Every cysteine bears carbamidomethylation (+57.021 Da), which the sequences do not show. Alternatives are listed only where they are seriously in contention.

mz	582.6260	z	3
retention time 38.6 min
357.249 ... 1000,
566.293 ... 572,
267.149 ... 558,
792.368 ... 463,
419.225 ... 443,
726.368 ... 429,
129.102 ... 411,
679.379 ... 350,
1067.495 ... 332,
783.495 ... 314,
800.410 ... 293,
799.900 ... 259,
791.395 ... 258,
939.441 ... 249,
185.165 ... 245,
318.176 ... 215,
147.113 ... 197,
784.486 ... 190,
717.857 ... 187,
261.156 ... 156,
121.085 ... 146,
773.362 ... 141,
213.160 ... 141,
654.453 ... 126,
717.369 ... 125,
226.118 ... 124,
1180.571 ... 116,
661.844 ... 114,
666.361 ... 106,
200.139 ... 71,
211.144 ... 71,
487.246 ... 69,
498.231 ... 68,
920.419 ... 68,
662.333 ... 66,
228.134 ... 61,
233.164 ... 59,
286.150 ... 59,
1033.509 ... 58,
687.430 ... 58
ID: FFERPDFQLFTGNK
Certainty: confident
Other possibilities: none
Chemical formula: C83H116N20O22
Backbone bonds with an ion: 11 of 13
Source protein: ERO1-like protein alpha (ERO1A, Q96HE7)
Protein positions: 321-334
Precursor neutral mass: 1744.856 Da
Residues whose order the peaks leave open: R4-D6
Matched peaks:
357.249 ... 1000 [none],
566.293 ... 572 [y5],
267.149 ... 558 [a2],
792.368 ... 463 [b6],
419.225 ... 443 [y4],
726.368 ... 429 [y12++],
129.102 ... 411 [y1-H2O],
679.379 ... 350 [y6],
1067.495 ... 332 [b8],
783.495 ... 314 [none],
800.410 ... 293 [none],
799.900 ... 259 [y13++],
791.395 ... 258 [y13-NH3++],
939.441 ... 249 [b7],
185.165 ... 245 [none],
318.176 ... 215 [y3],
147.113 ... 197 [y1],
784.486 ... 190 [none],
717.857 ... 187 [y12-NH3++],
261.156 ... 156 [y2],
121.085 ... 146 [none],
773.362 ... 141 [none],
213.160 ... 141 [none],
654.453 ... 126 [none],
717.369 ... 125 [y12-H2O++],
226.118 ... 124 [none],
1180.571 ... 116 [b9],
661.844 ... 114 [y11++],
666.361 ... 106 [none],
200.139 ... 71 [none],
211.144 ... 71 [none],
487.246 ... 69 [none],
498.231 ... 68 [int ERPD],
920.419 ... 68 [none],
662.333 ... 66 [none],
228.134 ... 61 [none],
233.164 ... 59 [none],
286.150 ... 59 [int ER],
1033.509 ... 58 [none],
687.430 ... 58 [none]

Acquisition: Source organism: Homo sapiens. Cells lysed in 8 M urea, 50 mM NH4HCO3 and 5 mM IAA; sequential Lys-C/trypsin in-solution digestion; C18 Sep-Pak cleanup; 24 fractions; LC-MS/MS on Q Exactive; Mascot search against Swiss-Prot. Sample details: run type: fraction series; strain: Hep3B; material: cells; health: hepatocellular carcinoma; method: Q Exactive, data-dependent LC-MS/MS; fraction: fraction 18. Peptide fragmentation: HCD.